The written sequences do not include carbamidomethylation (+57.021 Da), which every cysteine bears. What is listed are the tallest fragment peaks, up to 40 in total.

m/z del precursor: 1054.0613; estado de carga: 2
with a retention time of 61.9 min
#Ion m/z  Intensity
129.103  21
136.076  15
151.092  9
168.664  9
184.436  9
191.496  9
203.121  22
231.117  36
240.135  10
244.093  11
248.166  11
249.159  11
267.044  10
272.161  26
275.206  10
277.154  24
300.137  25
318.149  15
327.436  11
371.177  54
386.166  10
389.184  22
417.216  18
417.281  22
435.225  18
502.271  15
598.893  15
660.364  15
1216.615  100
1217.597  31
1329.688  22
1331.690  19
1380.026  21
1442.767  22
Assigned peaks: 129.103 y(1)-H2O, 136.076 imm. Y, 203.121 a(2), 231.117 b(2), 244.093 internal-NE, 249.159 internal-LY-CO, 272.161 internal-SAL, 275.206 y(2), 277.154 internal-LY, 300.137 b(3)-H2O, 318.149 b(3), 371.177 b(4)-H2O, 386.166 internal-NEAA, 389.184 b(4), 417.281 y(4), 435.225 internal-SALY, 502.271 b(5), 660.364 y(6), 1216.615 y(12), 1329.688 y(13), 1442.767 y(14)
Proposed peptide: MVSALYLIGEEAAVNEAAKK 99%
Formula: C93H155N23O30S
Calculated mass: 2106.1031 Da
Precursor mass error: +2.4 ppm
Backbone bonds with an ion: 10 of 19
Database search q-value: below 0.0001
Residues the ladder does not order: M1-V2, G9-V14, N15-E16

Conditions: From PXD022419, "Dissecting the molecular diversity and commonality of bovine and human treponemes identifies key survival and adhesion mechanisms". enzyme=trypsin. Note that the instrument was Q Exactive.